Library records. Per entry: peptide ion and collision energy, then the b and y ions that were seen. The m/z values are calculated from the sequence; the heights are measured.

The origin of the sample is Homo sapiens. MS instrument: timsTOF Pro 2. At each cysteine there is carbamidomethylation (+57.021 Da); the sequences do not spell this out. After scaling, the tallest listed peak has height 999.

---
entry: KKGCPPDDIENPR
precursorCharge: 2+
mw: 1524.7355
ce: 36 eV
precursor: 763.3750
Mz: [515.257, 386.215, 898.409, 628.341, 474.249, 571.302, 783.382, 1052.501, 743.368, 955.448, 1212.531, 1254.578]
i: [999, 743, 668, 616, 608, 533, 503, 428, 398, 368, 300, 68]
label: ["y4+", "y3+", "b8+", "y5+", "b4+", "b5+", "b7+", "y9+", "y6+", "y8+", "y10+", "b11+"]

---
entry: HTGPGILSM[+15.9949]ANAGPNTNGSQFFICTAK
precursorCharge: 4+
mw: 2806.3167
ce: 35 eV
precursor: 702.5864
Mz: [886.449, 507.758, 676.378, 763.410, 393.188, 1256.602, 563.294, 1014.508, 319.198, 450.210, 1101.540, 592.312, 479.228, 443.728, 739.381, 910.445]
i: [999, 753, 697, 647, 598, 584, 556, 549, 514, 492, 492, 443, 373, 352, 211, 211]
label: ["y7+", "y8++", "b7+", "b8+", "b4+", "y24++", "b6+", "y8+", "y3+", "b5+", "y9+", "y5+", "y4+", "y7++", "y6+", "b9+"]

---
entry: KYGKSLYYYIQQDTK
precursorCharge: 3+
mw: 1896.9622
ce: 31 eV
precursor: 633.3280
Mz: [732.389, 895.452, 619.305, 840.461, 491.246, 1058.515, 677.398, 1003.525, 366.698, 1166.588, 611.293, 420.734, 529.761, 1407.731, 248.160, 1221.579, 477.282, 363.187, 502.266, 704.369, 448.230, 640.340, 885.441, 1421.695, 583.798, 876.436, 564.314, 825.912, 1279.672]
i: [999, 939, 847, 592, 519, 440, 403, 395, 340, 301, 285, 281, 276, 222, 206, 181, 179, 174, 145, 143, 135, 135, 112, 112, 104, 73, 46, 44, 40]
label: ["y6+", "y7+", "y5+", "b7+", "y4+", "y8+", "b6+", "b8+", "y6++", "b9+", "y9++", "b7++", "y8++", "b11+", "y2+", "y9+", "b4+", "y3+", "b8++", "b11++", "y7++", "b10++", "y14++", "y11+", "b9++", "b14++", "b5+", "b13++", "b10+"]

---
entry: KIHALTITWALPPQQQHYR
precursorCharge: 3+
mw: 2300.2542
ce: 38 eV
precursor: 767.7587
Mz: [926.497, 673.403, 568.335, 603.300, 1053.522, 527.265, 563.366, 878.546, 1248.746, 1135.662, 777.498]
i: [999, 919, 827, 635, 569, 536, 476, 470, 397, 331, 86]
label: ["y15++", "b12++", "b10++", "y4+", "y8+", "y8++", "b5+", "b8+", "b11+", "b10+", "b7+"]

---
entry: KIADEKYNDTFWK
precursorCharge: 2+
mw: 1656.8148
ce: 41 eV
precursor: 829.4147
Mz: [973.441, 333.192, 1325.637, 581.308, 696.335, 810.378, 685.388, 480.261, 1178.569, 1077.521, 1511.717, 1101.536]
i: [999, 749, 666, 638, 629, 611, 481, 453, 444, 435, 435, 333]
label: ["y7+", "y2+", "b11+", "y4+", "y5+", "y6+", "b6+", "y3+", "b10+", "b9+", "b12+", "y8+"]

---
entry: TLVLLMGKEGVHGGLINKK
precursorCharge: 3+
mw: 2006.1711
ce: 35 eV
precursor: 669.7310
Mz: [897.027, 734.409, 790.951, 847.493, 668.888, 314.207, 427.292, 540.376, 931.040, 953.569, 640.378, 671.416, 1336.770, 215.139, 728.438, 576.330, 866.993, 809.971, 672.440, 1279.748, 1467.810, 668.376, 1151.653]
i: [999, 942, 932, 698, 635, 423, 389, 245, 168, 162, 159, 142, 134, 121, 114, 108, 106, 82, 74, 70, 67, 29, 16]
label: ["y17++", "y14++", "y15++", "y16++", "y13++", "b3+", "b4+", "b5+", "b18++", "y18++", "y12++", "b6+", "y13+", "b2+", "b7+", "y11++", "b17++", "b16++", "y6+", "y12+", "y14+", "b13++", "y11+"]